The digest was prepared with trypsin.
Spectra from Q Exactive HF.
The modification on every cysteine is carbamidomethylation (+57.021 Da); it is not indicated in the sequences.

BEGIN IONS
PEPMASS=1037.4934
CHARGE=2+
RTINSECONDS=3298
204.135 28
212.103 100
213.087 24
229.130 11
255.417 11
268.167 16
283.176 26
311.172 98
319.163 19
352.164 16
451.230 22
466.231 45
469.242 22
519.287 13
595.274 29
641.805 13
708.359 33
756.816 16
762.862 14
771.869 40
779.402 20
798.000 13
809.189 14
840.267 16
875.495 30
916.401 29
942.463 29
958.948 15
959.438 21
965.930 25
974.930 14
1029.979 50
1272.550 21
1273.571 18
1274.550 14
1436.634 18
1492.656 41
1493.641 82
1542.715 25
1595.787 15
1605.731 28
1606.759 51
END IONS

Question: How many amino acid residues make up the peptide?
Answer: Residues: 19.

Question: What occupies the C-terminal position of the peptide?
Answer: K (lysine).

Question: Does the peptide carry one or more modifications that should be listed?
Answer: No, none.

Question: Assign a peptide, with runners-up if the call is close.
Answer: SAPNVIGYTNDYALEFDGK (near certain)

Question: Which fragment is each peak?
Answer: y2 204.135, internal PNV 311.172, y3 319.163, b4-H2O 352.164, b5-H2O 451.230, y4 466.231, b5 469.242, y5 595.274, y6 708.359, y7 779.402, y8 942.463, y13 1492.656, y14 1605.731

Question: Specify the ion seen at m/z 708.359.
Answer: Ion y6 is the peak at m/z 708.359: the last 6 residues (LEFDGK), charge 1+.

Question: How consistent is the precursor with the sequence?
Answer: m/z (calc) = 1037.4918; error = +1.5 ppm.

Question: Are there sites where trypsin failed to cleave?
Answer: None present.